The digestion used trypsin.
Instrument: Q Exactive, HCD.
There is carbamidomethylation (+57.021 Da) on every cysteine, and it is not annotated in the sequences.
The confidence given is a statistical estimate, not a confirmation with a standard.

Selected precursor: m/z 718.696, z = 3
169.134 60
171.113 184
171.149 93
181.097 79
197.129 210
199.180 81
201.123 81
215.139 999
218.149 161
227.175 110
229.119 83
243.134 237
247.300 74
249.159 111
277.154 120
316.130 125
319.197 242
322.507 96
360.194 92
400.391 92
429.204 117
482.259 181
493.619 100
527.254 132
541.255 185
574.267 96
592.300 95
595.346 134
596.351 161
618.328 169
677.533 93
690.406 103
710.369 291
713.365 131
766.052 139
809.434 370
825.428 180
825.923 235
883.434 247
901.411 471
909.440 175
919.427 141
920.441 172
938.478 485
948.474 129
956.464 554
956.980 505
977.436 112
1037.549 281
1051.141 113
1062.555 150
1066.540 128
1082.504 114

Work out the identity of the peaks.
218.149 (y2), 319.197 (y3), 482.259 (y4), 595.346 (y5), 710.369 (y6), 809.434 (y7), 938.478 (y8), 1037.549 (y9), 618.328 (y11^2+), 825.428 (y15^2+), 956.464 (y17^2+), 243.134 (b2), 919.427 (b8), 201.123 (y2-17), 901.411 (b8-18), 909.440 (b16-18^2+), 215.139 (a2), 229.119 (int VE), 249.159 (int LY-28), 277.154 (int LY), 825.923 (y15^2+ iso1)

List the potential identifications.
EIFDSRGNPTVEVDLYTAK (confident)

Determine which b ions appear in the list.
b2 and b8.